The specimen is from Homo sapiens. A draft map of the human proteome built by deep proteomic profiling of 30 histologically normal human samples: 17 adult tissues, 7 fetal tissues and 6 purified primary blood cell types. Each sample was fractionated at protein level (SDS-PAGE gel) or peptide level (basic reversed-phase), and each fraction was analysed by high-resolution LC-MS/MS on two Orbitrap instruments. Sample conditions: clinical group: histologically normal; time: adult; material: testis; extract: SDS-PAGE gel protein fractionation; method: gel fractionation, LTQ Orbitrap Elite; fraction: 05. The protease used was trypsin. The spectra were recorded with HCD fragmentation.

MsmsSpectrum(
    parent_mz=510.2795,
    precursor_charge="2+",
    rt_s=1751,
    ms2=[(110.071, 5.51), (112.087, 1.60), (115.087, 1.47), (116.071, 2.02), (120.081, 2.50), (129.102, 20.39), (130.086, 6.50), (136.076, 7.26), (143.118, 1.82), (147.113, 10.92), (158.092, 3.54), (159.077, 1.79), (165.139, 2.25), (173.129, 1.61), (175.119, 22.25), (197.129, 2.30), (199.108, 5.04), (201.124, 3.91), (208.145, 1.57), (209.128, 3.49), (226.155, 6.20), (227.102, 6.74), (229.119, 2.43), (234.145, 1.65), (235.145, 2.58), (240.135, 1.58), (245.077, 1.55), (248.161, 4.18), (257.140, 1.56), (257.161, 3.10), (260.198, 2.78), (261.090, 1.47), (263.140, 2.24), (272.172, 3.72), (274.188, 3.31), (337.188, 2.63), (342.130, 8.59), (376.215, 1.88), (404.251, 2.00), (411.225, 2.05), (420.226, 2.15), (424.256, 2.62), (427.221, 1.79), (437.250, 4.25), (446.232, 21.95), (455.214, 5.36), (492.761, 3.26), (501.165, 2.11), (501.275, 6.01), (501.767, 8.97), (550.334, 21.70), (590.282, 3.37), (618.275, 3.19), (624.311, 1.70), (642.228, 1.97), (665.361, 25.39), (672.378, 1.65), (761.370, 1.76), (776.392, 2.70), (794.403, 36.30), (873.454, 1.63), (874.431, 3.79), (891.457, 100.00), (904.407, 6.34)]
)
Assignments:
* 175.119 = y1
* 274.188 = y2
* 437.250 = y3
* 550.334 = y4
* 665.361 = y5
* 794.403 = y6
* 891.457 = y7
* 446.232 = y7²⁺
* 226.155 = b2
* 158.092 = y1-NH3
* 257.161 = y2-NH3
* 420.226 = y3-NH3
* 776.392 = y6-H2O
* 873.454 = y7-H2O
* 874.431 = y7-NH3
* 208.145 = b2-H2O
* 209.128 = b2-NH3
* 337.188 = b3-H2O
* 227.102 = b4-NH3²⁺
* 501.275 = precursor-H2O²⁺
* 501.767 = precursor-NH3²⁺
* 201.124 = internal-DL-CO
* 229.119 = internal-DL
* 235.145 = internal-YV-CO
* 245.077 = internal-ED
* 263.140 = internal-YV
* 342.130 = internal-PED
* 455.214 = internal-PEDL
* 618.275 = internal-PEDLY
* 112.087 = R-NH3 immonium
* 136.076 = Y immonium
Proposed peptide: KPEDLYVR
Confidence: almost certain, 99%
Competing matches: none
Modifications: none
Chemical formula: C46H74N12O14
Monoisotopic mass: 1018.5447 Da
Intensity explained: 74%
Backbone bonds with an ion: 7 of 7
From protein: Protein GREB1 (GREB1, Q4ZG55)
Protein's organism: Homo sapiens
Precursor neutral mass: 1018.544 Da
Order taken from the database: none